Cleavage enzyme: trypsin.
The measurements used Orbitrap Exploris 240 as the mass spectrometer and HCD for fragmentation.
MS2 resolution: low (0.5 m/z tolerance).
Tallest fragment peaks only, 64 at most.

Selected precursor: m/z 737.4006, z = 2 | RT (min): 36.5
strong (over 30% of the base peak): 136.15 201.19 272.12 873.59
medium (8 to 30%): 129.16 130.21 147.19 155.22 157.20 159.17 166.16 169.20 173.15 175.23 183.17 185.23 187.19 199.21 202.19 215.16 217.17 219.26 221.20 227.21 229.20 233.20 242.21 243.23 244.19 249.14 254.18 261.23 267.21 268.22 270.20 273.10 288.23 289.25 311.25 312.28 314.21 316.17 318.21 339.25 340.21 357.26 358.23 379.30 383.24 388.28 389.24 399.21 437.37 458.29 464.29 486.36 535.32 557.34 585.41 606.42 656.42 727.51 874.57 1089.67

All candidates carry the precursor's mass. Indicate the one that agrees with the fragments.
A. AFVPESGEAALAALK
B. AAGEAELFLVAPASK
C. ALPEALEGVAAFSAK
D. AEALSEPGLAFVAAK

AEALSEPGLAFVAAK (D). b and y ions matched to peaks: 3 for A, 1 for B, 2 for C and 10 for D.

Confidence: 99%
Marked peaks: 129.16 y1-H2O, 147.19 y1, 173.15 a2, 183.17 b2-H2O, 201.19 b2, 244.19 a3, 254.18 b3-H2O, 272.12 b3, 289.25 y3, 357.26 a4, 388.28 y4, 437.37 y9++, 535.32 y5, 606.42 y6, 873.59 y9, 874.57 y9 M+1, 1089.67 y11